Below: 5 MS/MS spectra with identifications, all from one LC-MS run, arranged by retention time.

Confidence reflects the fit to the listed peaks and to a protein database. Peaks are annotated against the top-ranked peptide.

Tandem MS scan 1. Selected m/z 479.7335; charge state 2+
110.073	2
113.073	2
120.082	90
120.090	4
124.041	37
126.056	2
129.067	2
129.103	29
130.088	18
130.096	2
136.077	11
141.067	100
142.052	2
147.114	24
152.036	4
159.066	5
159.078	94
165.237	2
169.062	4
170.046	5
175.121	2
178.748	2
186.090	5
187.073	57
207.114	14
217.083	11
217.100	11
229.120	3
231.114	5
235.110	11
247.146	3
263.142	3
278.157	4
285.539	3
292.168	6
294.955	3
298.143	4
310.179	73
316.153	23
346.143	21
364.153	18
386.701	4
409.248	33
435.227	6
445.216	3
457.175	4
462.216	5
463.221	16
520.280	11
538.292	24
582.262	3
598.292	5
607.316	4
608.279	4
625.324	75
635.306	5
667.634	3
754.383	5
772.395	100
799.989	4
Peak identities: 147.11 y1 +K, 310.18 y2 +Y, 409.25 y3 +V, 538.29 y4 +E, 625.32 y5 +S, 772.40 y6 +F, 386.70 y6++, 187.07 b2 +GQ[+0.9840], 129.10 y1-H2O, 130.09 y1-NH3, 292.17 y2-H2O, 520.28 y4-H2O, 607.32 y5-H2O, 754.38 y6-H2O, 169.06 b2-H2O, 170.05 b2-NH3, 159.08 a2, 207.11 internal-FS-CO, 217.08 internal-SE, 217.10 internal-FS-H2O, 229.12 internal-EV, 235.11 internal-FS, 263.14 internal-VY, 298.14 internal-SEV-H2O, 316.15 internal-SEV, 346.14 internal-Q[+0.9840]FS-H2O, 364.15 internal-Q[+0.9840]FS, 463.22 internal-FSEV, 120.08 Imm-F, 136.08 Imm-Y
Likeliest peptide: GQ[+0.9840]FSEVYK
Confidence: 0.99
Modifications: deamidation on Q2
Observed mass: 957.452 Da

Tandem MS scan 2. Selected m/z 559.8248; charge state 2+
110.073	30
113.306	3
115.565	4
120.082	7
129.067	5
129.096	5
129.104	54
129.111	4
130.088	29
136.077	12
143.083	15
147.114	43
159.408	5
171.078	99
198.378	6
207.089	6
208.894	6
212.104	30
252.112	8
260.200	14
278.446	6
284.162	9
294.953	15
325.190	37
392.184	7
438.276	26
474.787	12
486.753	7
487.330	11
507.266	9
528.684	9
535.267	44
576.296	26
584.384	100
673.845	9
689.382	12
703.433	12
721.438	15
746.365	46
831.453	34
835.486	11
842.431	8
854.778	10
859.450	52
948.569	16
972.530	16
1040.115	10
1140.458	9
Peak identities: 147.11 y1 +K, 260.20 y2 +I, 487.33 y4 +NI, 584.38 y5 +P, 721.44 y6 +H, 835.49 y7 +N, 948.57 y8 +L, 474.79 y8++, 171.08 b1 +[+42.0106]-Q, 284.16 b2 +L, 535.27 b4 +NH, 746.37 b6 +PN, 859.45 b7 +I, 972.53 b8 +I, 129.10 y1-H2O, 130.09 y1-NH3, 842.43 b7-NH3, 143.08 a1, 831.45 a7, 212.10 internal-PN, 252.11 internal-NH, 325.19 internal-PNI, 438.28 internal-PNII, 110.07 Imm-H
Likeliest peptide: [+42.0106]-QLNHPNIIK
Confidence: 0.99
Modifications: acetylation on the N-terminus
Observed mass: 1117.635 Da

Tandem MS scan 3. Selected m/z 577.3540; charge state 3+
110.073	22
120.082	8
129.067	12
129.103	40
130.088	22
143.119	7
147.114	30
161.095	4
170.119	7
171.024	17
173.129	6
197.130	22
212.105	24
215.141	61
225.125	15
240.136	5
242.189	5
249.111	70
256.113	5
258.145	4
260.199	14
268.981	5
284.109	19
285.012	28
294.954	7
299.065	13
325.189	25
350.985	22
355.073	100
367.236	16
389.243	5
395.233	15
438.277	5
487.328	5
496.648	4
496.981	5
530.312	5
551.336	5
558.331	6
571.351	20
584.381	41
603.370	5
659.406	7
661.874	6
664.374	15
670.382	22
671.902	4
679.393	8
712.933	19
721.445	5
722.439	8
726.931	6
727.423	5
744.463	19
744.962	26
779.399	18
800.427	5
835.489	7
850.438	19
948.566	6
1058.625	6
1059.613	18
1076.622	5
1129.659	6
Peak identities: 147.11 y1 +K, 260.20 y2 +I, 487.33 y4 +NI, 584.38 y5 +P, 721.45 y6 +H, 835.49 y7 +N, 948.57 y8 +L, 1076.62 y9 +Q, 659.41 y11++ +LK, 744.46 y13++ +GL, 679.39 b12++, 129.10 y1-H2O, 130.09 y1-NH3, 242.19 y2-H2O, 1059.61 y9-NH3, 530.31 y9-NH3++, 225.13 b2-H2O, 395.23 b4-H2O, 1129.66 b10-NH3, 670.38 b12-H2O++, 726.93 b13-H2O++, 727.42 b13-NH3++, 215.14 a2, 571.35 precursor-H2O+++, 325.19 internal-PNI, 438.28 internal-PNII, 110.07 Imm-H, 744.96 y13++ 13C
Likeliest peptide: EIGLLKQLNHPNIIK
Confidence: 0.99
Modifications: none
Observed mass: 1729.040 Da

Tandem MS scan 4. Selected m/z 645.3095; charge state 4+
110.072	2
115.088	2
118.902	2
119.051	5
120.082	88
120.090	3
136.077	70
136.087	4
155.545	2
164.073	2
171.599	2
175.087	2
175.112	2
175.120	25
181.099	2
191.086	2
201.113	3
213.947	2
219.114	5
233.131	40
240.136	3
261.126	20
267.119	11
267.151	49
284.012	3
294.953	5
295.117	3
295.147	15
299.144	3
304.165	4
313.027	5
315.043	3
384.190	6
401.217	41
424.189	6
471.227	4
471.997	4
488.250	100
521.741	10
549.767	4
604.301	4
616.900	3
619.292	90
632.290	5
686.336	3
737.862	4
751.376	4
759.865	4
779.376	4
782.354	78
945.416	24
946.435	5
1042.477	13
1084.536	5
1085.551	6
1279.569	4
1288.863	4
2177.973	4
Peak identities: 175.12 y1 +R, 304.17 y2 +E, 401.22 y3 +P, 201.11 y3++, 488.25 y4 +S, 619.29 y5 +M, 782.35 y6 +Y, 945.42 y7 +Y, 1042.48 y8 +P, 521.74 y8++, 295.15 b2 +FF, 384.19 y3-NH3, 471.23 y4-NH3, 759.87 b15-H2O++, 267.15 a2, 233.13 internal-PY-CO, 261.13 internal-PY, 424.19 internal-PYY, 110.07 Imm-H, 120.08 Imm-F, 136.08 Imm-Y
Likeliest peptide: FFSSETTAAHSLVGTPYYMSPER
Confidence: 0.90
Modifications: none
Observed mass: 2577.209 Da

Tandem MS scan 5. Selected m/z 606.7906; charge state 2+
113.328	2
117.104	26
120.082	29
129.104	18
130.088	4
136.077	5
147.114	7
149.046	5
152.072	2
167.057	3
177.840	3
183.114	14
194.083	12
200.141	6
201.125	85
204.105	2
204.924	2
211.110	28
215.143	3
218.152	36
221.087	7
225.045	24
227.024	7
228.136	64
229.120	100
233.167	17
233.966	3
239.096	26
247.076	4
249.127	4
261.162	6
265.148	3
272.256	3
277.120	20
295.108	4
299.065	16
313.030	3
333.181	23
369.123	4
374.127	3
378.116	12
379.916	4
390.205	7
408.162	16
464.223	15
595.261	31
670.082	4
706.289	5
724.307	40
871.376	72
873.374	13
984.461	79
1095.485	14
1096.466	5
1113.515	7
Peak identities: 147.11 y1 +K, 218.15 y2 +A, 333.18 y3 +D, 464.22 y4 +M, 595.26 y5 +M, 724.31 y6 +E, 871.38 y7 +F, 984.46 y8 +I, 1113.52 y9 +Q[+0.9840], 229.12 b2 +VQ[+0.9840], 129.10 y1-H2O, 130.09 y1-NH3, 200.14 y2-H2O, 211.11 b2-H2O, 201.13 a2, 233.17 internal-IF-CO, 247.08 internal-MD, 249.13 internal-FE-CO, 261.16 internal-IF, 277.12 internal-FE, 378.12 internal-MMD, 390.21 internal-Q[+0.9840]IF, 408.16 internal-FEM, 120.08 Imm-F
Likeliest peptide: VQ[+0.9840]IFEMMDAK
Confidence: 0.99
Modifications: deamidation on Q2
Observed mass: 1211.567 Da

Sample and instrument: The sample derives from Homo sapiens. The digestion used trypsin. Peptide fragmentation: HCD.